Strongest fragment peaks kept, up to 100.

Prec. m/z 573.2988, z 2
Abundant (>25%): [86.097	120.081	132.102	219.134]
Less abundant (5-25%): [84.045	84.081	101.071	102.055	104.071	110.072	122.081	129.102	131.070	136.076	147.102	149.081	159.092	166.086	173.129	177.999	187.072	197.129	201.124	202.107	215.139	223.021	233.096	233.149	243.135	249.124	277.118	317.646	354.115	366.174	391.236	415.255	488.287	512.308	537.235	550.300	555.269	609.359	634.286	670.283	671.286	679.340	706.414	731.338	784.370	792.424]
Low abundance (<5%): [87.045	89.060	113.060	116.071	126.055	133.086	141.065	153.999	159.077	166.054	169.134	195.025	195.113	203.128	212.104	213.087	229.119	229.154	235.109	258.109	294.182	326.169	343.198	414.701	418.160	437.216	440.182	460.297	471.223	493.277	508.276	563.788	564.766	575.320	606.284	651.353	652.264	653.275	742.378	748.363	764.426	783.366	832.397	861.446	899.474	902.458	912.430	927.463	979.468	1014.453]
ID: FEYPPPPVSL
Confidence in the match: near certain
Chemical formula: C57H80N10O15; Monoisotopic mass: 1144.5805 Da; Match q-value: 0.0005; Protein match: Probable E3 ubiquitin-protein ligase IRF2BPL (IRF2BPL, Q9H1B7); Residues whose order the peaks leave open: F1-E2, P7-V8
Interpreted peaks:
m/z 132.102: y1
m/z 219.134: y2
m/z 415.255: y4
m/z 512.308: y5
m/z 609.359: y6
m/z 706.414: y7
m/z 277.118: b2
m/z 440.182: b3
m/z 537.235: b4
m/z 634.286: b5
m/z 731.338: b6
m/z 927.463: b8
m/z 201.124: y2-18
m/z 249.124: a2
m/z 169.134: int(PV-28)
m/z 195.113: int(PP)
m/z 197.129: int(PV)
m/z 294.182: int(PPV)
m/z 391.236: int(PPPV)
m/z 488.287: int(PPPPV)
m/z 575.320: int(PPPPVS)
m/z 84.045: immonium E-18
m/z 86.097: immonium L/I
m/z 102.055: immonium E
m/z 120.081: immonium F
m/z 136.076: immonium Y

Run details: This sample is of Homo sapiens origin. Note that the peptides were measured with no protease digestion. Instrument: Q Exactive (fragmentation by HCD).